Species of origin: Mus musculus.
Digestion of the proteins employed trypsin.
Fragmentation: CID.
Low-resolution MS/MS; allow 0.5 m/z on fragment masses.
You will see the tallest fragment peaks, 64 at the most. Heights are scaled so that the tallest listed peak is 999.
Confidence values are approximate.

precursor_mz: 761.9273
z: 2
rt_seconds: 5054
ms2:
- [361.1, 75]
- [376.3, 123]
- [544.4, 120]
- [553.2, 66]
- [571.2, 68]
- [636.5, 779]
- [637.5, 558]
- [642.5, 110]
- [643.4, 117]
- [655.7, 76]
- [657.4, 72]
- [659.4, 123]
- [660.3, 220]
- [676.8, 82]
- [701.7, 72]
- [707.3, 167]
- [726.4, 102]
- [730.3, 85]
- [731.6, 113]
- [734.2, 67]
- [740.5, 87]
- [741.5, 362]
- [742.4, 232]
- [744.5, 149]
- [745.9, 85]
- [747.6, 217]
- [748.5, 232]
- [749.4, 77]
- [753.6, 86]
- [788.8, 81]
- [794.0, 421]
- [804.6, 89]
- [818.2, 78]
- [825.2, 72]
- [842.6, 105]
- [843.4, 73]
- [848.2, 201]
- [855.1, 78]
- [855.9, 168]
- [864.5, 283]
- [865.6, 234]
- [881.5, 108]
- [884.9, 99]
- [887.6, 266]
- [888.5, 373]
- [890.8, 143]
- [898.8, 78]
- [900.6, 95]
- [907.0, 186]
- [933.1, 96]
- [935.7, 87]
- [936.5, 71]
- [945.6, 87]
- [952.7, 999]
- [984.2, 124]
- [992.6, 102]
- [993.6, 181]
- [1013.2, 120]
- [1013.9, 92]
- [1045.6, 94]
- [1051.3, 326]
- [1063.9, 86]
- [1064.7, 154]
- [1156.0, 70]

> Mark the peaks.
361.1: b3
376.3: y1
571.2: b6-NH3
636.5: y3
655.7: y10++
659.4: b7
740.5: b8-H2O
741.5: b8-NH3
748.5: y4-NH3
749.4: y4-NH3 13C
864.5: y5
887.6: b9
935.7: y6
992.6: y7
1045.6: y8-H2O

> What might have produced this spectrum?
{"VNFVAGAVEPYK[+229.1629]": "very high, 99%"}

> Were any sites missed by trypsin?
It has none.

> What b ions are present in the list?
b3, b7 and b9.